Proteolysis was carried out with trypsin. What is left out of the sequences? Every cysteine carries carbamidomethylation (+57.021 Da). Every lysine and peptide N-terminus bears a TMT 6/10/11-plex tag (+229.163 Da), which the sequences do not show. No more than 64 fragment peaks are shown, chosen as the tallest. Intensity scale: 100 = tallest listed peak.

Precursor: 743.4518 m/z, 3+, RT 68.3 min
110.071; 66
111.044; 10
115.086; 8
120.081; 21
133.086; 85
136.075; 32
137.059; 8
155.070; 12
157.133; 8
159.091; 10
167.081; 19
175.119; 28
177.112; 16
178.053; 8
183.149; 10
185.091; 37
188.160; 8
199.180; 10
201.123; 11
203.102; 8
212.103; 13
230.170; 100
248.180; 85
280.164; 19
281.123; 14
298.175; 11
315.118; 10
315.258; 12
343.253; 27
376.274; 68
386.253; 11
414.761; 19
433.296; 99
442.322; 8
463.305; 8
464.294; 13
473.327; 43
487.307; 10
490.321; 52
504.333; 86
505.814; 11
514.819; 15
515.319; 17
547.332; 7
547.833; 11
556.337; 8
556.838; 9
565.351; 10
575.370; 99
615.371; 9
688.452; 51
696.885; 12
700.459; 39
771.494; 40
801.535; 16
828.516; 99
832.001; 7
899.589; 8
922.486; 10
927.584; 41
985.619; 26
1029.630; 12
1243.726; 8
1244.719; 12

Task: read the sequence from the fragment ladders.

At charge 3+, a precursor m/z of 743.4518 gives a neutral mass of 2227.334 Da.

Reading from the C-terminal end, the y series starts at water plus a proton (19.018):
y1 376.274: +357.256 = K(+229.16)
y2 433.296: +57.022 = G
y3 504.333: +71.037 = A
y4 575.370: +71.037 = A
y5 688.452: +113.082 = L/I
y6 801.535: +113.083 = L/I
y8 985.619: +184.084 = a mass that would fit P + S
End of the y ladder to MH+: 1242.72 = unidentified residues

The b series is read from the N-terminus and starts from a proton (1.007):
b1 343.253: +342.246 = L/I with the terminal +229.16
b2 490.321: +147.068 = F
b4 700.459: +210.138 = a mass that would fit L/I + P
b5 771.494: +71.035 = A
b6 828.516: +57.022 = G
b7 927.584: +99.068 = V
b ion 1243.726: +316.142 = a mass that would fit C(+57.02) + R

Result: LF[210.138]AGV[316.142][184.084]LLAAGK, incomplete where a mass is shown. Leu and Ile weigh the same, so both are written L.

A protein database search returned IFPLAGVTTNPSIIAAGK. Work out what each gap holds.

The gap of 210.138 is PL, calculated 210.137.
The gap of 316.142 is TTN, calculated 316.138.
The gap of 184.084 is PS, calculated 184.085.
The peptide's calculated mass is 2227.335 Da.

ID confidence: 99%
Fragment ions:
120.081 imm. F
167.081 internal PS-18
185.091 internal PS
201.123 internal VT
203.102 internal TT
212.103 internal NP
230.170 tag ion
280.164 internal PSI-18
298.175 internal PSI
315.258 a1
343.253 b1
376.274 y1
433.296 y2
487.307 y3-17
490.321 b2
504.333 y3
575.370 y4
688.452 y5
700.459 b4
771.494 b5
801.535 y6
828.516 b6
899.589 a7
927.584 b7
985.619 y8
1243.726 b10
1244.719 b10 M+1